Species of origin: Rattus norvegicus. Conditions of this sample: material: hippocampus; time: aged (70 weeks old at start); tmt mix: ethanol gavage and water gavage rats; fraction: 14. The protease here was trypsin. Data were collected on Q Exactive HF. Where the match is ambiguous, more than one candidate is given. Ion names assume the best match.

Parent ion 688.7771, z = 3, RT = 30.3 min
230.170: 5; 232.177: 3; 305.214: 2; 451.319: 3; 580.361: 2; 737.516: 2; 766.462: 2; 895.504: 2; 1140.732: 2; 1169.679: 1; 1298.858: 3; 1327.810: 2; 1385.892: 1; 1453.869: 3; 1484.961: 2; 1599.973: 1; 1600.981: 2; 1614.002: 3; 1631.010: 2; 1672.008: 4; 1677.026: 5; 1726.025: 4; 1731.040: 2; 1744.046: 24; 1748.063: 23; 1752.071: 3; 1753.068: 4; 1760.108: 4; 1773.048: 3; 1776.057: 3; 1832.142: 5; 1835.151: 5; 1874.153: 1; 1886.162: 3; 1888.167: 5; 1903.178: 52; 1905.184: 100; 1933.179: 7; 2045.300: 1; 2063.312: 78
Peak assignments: 451.319 [y1 +K[TMTpro]], 580.361 [y2 +E], 766.462 [y4 +SV], 895.504 [y5 +E], 1327.810 [y6 +K[TMTpro]], 737.516 [b1 +[TMTpro]-K[TMTpro]], 1298.858 [b3 +K[TMTpro]E], 1385.892 [b4 +S], 1484.961 [b5 +V], 1614.002 [b6 +E], 305.214 [whole tag]
Best candidate: [TMTpro]-K[TMTpro]K[TMTpro]ESVEK[TMTpro]
P(correct): 0.90
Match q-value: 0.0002
Protein match: Microtubule-associated protein 1B (Map1b, P15205)